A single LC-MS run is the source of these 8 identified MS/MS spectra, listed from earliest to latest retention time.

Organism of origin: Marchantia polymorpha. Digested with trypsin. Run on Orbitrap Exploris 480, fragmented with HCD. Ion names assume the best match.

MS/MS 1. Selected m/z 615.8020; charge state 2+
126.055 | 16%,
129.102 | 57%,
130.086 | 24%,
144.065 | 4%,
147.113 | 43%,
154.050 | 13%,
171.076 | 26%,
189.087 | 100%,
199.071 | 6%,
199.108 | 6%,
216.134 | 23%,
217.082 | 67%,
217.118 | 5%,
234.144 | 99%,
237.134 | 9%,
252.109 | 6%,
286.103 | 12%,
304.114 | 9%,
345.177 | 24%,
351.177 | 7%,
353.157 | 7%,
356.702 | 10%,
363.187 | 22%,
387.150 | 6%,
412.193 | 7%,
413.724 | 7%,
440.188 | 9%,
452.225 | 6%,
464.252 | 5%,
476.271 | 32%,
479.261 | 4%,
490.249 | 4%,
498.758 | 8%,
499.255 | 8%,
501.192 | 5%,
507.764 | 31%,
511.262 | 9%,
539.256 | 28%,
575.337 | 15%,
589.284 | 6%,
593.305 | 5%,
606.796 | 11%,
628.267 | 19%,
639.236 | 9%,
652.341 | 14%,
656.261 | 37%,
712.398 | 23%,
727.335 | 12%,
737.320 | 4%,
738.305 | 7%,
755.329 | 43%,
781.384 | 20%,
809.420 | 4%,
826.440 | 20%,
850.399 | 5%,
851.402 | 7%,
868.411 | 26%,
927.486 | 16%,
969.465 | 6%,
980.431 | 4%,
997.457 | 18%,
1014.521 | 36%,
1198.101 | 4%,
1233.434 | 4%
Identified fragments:
147.113  y1+
234.144  y2+
363.187  y3+
476.271  y4+
575.337  y5+
712.398  y6+
356.702  y6++
826.440  y7+
413.724  y7++
927.486  y8+
464.252  y8++
1014.521  y9+
507.764  y9++
217.082  b2+
304.114  b3+
656.261  b6+
755.329  b7+
868.411  b8+
997.457  b9+
129.102  y1-H2O+
130.086  y1-NH3+
216.134  y2-H2O+
217.118  y2-NH3+
345.177  y3-H2O+
809.420  y7-NH3+
498.758  y9-H2O++
499.255  y9-NH3++
199.071  b2-H2O+
286.103  b3-H2O+
387.150  b4-H2O+
501.192  b5-H2O+
639.236  b6-NH3+
737.320  b7-H2O+
738.305  b7-NH3+
850.399  b8-H2O+
980.431  b9-NH3+
189.087  a2+
628.267  a6+
727.335  a7+
969.465  a9+
606.796  precursor-H2O++
237.134  int. HV
252.109  int. NH
351.177  int. NHV
353.157  int. TNH
440.188  int. STNH
452.225  int. TNHV
479.261  int. HVIE
Best candidate: SESTNHVIESK, 0.99
Modified residues: none

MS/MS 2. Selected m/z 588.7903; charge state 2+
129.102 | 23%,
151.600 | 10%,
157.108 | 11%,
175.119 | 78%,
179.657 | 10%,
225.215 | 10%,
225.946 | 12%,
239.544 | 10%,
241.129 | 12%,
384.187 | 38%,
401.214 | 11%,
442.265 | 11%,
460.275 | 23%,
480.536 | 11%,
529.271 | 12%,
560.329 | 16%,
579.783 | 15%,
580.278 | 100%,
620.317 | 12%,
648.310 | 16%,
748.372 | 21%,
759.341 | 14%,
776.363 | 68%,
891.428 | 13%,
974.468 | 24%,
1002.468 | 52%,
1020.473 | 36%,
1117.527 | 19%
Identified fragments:
175.119  y1+
401.214  y3+
529.271  y4+
891.428  y7+
1020.473  y8+
648.310  b5+
776.363  b6+
1002.468  b8+
157.108  y1-H2O+
384.187  y3-NH3+
759.341  b6-NH3+
620.317  a5+
748.372  a6+
974.468  a8+
579.783  precursor-H2O++
580.278  precursor-NH3++
Best candidate: REQAYQPER, 0.99
Modified residues: none

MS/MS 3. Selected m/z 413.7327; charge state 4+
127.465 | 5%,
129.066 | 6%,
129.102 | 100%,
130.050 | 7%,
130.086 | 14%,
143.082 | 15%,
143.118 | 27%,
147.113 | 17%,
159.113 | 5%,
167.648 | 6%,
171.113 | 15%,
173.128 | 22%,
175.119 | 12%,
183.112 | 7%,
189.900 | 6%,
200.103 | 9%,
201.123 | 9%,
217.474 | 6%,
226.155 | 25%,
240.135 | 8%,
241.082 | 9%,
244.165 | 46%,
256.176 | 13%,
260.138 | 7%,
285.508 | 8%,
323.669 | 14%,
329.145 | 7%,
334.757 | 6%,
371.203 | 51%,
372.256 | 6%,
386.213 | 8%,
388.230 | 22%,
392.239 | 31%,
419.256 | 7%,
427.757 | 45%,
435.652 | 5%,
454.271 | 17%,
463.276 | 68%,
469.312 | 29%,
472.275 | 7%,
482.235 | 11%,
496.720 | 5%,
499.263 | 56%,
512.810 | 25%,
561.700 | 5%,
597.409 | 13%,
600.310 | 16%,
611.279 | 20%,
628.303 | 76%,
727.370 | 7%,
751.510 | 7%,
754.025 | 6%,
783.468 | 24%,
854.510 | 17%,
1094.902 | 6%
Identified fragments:
147.113  y1+
244.165  y2+
372.256  y3+
469.312  y4+
597.409  y5+
783.468  y7+
392.239  y7++
854.510  y8+
427.757  y8++
285.508  y8+++
463.276  y9++
512.810  y10++
256.176  b2+
371.203  b3+
499.263  b4+
628.303  b5+
727.370  b6+
129.102  y1-H2O+
130.086  y1-NH3+
226.155  y2-H2O+
454.271  y9-H2O++
482.235  b4-NH3+
611.279  b5-NH3+
600.310  a5+
129.066  int. AG
143.082  int. AA
143.118  int. VA-CO
171.113  int. VA
200.103  int. AAG
329.145  int. AAGE
Best candidate: RVDQEVAAGEKPKPK, 0.99
Modified residues: none

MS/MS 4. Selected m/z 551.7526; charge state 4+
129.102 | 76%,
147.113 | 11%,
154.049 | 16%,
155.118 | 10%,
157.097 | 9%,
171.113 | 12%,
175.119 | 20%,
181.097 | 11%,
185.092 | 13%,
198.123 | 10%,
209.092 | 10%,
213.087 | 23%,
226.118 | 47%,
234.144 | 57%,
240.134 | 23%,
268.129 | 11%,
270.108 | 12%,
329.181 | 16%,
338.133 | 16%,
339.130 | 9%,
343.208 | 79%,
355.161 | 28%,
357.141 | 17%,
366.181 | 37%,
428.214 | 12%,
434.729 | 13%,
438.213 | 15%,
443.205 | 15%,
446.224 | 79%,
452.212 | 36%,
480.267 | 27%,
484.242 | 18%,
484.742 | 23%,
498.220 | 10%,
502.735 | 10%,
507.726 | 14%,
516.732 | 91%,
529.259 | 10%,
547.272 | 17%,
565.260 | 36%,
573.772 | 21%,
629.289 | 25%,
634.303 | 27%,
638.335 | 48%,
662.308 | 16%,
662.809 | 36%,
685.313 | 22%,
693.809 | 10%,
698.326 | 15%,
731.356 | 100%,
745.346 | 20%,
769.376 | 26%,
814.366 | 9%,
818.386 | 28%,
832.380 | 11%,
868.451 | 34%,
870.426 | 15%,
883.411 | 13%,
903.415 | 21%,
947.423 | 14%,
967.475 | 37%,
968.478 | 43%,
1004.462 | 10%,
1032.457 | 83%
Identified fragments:
147.113  y1+
234.144  y2+
446.224  y4+
547.272  y5+
634.303  y6+
731.356  y7+
366.181  y7++
818.386  y8+
947.423  y9+
745.346  b6+
832.380  b7+
903.415  b8+
452.212  b8++
1032.457  b9+
516.732  b9++
565.260  b10++
629.289  b11++
693.809  b12++
129.102  y1-H2O+
428.214  y4-H2O+
529.259  y5-H2O+
814.366  b7-H2O+
443.205  b8-H2O++
507.726  b9-H2O++
1004.462  a9+
157.097  int. SP-CO
185.092  int. SP
198.123  int. PQ-CO
213.087  int. PD
226.118  int. PQ
355.161  int. EPQ
498.220  int. PSTPD
Best candidate: KRTDEDSAEPQESPSTPDSK, 0.99
Modified residues: none
Looks chimeric with: KEAPDGSPTMSAHPAR (3+), giving y1+ 175.119, b3+ 329.181, y3+ 343.208, y4+ 480.267, y6+ 638.335, b7+ 685.313, y7+ 769.376, y8+ 870.426, b9+ 883.411, y9+ 967.475

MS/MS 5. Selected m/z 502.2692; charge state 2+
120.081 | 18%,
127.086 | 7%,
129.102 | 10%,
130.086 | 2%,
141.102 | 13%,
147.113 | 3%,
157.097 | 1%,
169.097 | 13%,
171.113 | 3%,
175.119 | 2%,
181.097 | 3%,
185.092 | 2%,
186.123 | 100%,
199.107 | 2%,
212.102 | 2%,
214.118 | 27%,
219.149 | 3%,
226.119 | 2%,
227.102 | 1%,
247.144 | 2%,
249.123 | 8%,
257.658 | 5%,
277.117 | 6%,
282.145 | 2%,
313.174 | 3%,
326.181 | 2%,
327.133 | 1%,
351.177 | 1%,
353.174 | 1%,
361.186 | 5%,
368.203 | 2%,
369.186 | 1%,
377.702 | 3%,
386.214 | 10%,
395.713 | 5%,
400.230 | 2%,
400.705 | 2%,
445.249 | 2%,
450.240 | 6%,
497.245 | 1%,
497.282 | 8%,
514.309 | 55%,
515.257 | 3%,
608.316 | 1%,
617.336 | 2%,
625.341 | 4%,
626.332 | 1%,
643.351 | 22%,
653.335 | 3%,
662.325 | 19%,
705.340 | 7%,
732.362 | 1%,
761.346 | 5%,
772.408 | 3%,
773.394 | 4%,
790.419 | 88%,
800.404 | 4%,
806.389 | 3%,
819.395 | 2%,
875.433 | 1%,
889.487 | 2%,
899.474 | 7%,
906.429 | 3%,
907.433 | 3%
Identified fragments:
147.113  y1+
514.309  y4+
257.658  y4++
643.351  y5+
790.419  y6+
395.713  y6++
889.487  y7+
445.249  y7++
214.118  b2+
361.186  b3+
129.102  y1-H2O+
130.086  y1-NH3+
400.230  y3-NH3+
497.282  y4-NH3+
625.341  y5-H2O+
313.174  y5-H2O++
772.408  y6-H2O+
773.394  y6-NH3+
186.123  a2+
199.107  int. EP-CO
212.102  int. PN
219.149  int. VF-CO
227.102  int. EP
247.144  int. VF
249.123  int. FE-CO
277.117  int. FE
368.203  int. PNR
497.245  int. EPNR
120.081  immonium F
Best candidate: NVFEPNRK, 0.99
Modified residues: none

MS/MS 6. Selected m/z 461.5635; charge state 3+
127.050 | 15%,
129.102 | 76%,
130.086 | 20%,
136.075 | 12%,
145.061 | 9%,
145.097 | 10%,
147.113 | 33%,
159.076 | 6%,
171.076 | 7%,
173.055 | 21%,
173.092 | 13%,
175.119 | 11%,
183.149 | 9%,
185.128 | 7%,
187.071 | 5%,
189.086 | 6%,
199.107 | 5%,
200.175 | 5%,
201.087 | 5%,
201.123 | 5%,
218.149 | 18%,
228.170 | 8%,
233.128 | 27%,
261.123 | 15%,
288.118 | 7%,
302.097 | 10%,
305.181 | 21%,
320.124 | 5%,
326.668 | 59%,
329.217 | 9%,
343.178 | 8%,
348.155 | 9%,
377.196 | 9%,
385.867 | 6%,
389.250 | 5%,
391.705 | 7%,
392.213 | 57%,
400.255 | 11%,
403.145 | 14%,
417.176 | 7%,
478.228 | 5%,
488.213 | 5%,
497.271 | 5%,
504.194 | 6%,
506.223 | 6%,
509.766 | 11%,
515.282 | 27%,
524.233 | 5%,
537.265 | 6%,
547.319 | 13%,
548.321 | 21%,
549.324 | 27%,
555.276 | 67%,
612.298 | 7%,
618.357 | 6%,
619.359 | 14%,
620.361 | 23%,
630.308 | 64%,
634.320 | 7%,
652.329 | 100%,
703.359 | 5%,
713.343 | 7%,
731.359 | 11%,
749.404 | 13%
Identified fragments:
147.113  y1+
218.149  y2+
305.181  y3+
392.213  y4+
555.276  y5+
652.329  y6+
326.668  y6++
228.170  b2+
329.217  b3+
400.255  b4+
515.282  b5+
630.308  b6+
731.359  b7+
129.102  y1-H2O+
130.086  y1-NH3+
201.123  y2-NH3+
537.265  y5-H2O+
634.320  y6-H2O+
497.271  b5-H2O+
612.298  b6-H2O+
713.343  b7-H2O+
200.175  a2+
703.359  a7+
145.097  int. TA-CO
159.076  int. SA
173.092  int. TA
187.071  int. AD
199.107  int. TP
233.128  int. PY-CO
261.123  int. PY
288.118  int. TAD
302.097  int. ADD
348.155  int. PYS
403.145  int. TADD
506.223  int. PYSSA
136.075  immonium Y
Best candidate: KVTADDTPYSSAK, 0.99
Modified residues: none

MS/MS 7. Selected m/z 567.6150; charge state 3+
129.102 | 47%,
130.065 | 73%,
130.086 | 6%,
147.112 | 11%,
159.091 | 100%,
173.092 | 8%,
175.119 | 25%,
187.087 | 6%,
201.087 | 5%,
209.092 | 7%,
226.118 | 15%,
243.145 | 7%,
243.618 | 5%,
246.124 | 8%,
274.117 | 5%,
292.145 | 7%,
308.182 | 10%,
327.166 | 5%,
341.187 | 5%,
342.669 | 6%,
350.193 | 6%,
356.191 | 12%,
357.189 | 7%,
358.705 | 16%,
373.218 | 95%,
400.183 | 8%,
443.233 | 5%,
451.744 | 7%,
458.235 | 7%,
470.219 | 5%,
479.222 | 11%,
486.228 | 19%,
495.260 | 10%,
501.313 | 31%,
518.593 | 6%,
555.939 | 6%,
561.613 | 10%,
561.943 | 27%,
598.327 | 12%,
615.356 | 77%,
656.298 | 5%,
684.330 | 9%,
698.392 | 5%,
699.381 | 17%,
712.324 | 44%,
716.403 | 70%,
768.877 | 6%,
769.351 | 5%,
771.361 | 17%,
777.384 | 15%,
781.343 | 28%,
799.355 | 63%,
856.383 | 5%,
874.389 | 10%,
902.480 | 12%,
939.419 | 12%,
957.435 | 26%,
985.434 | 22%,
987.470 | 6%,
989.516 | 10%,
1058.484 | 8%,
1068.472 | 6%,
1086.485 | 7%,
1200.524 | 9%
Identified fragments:
175.119  y1+
373.218  y3+
501.313  y4+
615.356  y5+
308.182  y5++
716.403  y6+
358.705  y6++
902.480  y7+
451.744  y7++
989.516  y8+
495.260  y8++
201.087  b2+
357.189  b3+
486.228  b4+
243.618  b4++
292.145  b5++
712.324  b6+
799.355  b7+
400.183  b7++
985.434  b8+
1086.485  b9+
1200.524  b10+
356.191  y3-NH3+
598.327  y5-NH3+
698.392  y6-H2O+
699.381  y6-NH3+
350.193  y6-NH3++
443.233  y7-NH3++
781.343  b7-H2O+
1068.472  b9-H2O+
656.298  b11-NH3++
173.092  a2+
458.235  a4+
684.330  a6+
771.361  a7+
957.435  a8+
1058.484  a9+
561.613  precursor-H2O+++
561.943  precursor-NH3+++
243.145  int. NK
246.124  int. SW-CO
274.117  int. SW
159.091  immonium W
Best candidate: AEREPESWTNKPTR, 0.99
Modified residues: none

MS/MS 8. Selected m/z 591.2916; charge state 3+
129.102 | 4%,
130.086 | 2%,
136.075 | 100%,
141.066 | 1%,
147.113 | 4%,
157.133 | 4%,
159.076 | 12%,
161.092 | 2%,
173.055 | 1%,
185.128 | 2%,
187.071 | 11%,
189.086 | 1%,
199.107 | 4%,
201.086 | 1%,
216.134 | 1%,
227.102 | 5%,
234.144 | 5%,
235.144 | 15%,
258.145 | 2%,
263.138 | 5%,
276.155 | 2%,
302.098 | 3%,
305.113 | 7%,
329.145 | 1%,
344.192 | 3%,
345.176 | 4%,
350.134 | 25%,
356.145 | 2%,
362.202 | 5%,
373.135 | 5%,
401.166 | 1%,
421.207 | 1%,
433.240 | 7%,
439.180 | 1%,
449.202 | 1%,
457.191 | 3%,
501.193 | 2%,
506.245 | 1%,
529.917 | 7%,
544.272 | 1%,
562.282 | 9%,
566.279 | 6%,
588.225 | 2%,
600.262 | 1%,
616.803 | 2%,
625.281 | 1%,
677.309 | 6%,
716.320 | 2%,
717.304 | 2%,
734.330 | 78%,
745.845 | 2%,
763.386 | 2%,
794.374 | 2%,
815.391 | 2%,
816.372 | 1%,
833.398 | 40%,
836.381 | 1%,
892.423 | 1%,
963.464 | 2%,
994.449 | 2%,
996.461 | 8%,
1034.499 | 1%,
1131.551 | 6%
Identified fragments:
147.113  y1+
276.155  y2+
506.245  y4+
763.386  y6+
892.423  y7+
963.464  y8+
1034.499  y9+
1131.551  y10+
566.279  y10++
616.803  y11++
745.845  y13++
794.374  y14++
529.917  y14+++
185.128  b2+
129.102  y1-H2O+
130.086  y1-NH3+
258.145  y2-H2O+
157.133  a2+
Best candidate: IAPEETPAAEEKTEEK, 0.90
Modified residues: none
Looks chimeric with: DAYVGDEAQSK (2+), giving b2+ 187.071, y2+ 234.144, b3+ 350.134, y3+ 362.202, y4+ 433.240, b4+ 449.202, y5+ 562.282, y6+ 677.309, y7+ 734.330, y8+ 833.398, y9+ 996.461